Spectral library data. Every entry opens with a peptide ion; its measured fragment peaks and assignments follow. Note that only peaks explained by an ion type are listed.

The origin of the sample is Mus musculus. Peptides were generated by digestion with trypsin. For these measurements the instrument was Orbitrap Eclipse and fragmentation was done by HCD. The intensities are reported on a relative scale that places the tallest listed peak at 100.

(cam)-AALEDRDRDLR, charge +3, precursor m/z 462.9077
• 101.07/44 [a1+]
• 102.05/5 [immonium E]
• 129.07/4 [b1+]
• 172.11/42 [a2+]
• 175.12/28 [y1+]
• 200.10/19 [b2+]
• 272.14/5 [internal-DR]
• 280.17/20 [y4++]
• 288.20/100 [y2+]
• 337.68/6 [y5++]
• 403.23/5 [y3+]
• 406.73/7 [y6-H2O++]
• 407.22/10 [y6-NH3++]
• 415.73/17 [y6++]
• 420.22/11 [y10+++]
• 464.74/7 [y7-NH3++]
• 492.75/9 [b8++]
• 529.26/11 [y8-NH3++]
• 550.26/66 [b9++]
• 585.30/18 [y9-H2O++]
• 585.80/32 [y9-NH3++]
• 594.31/11 [y9++]
• 620.82/20 [y10-H2O++]
• 621.32/36 [y10-NH3++]
• 629.83/16 [y10++]
• 828.38/4 [b7+]
P(correct): 0.90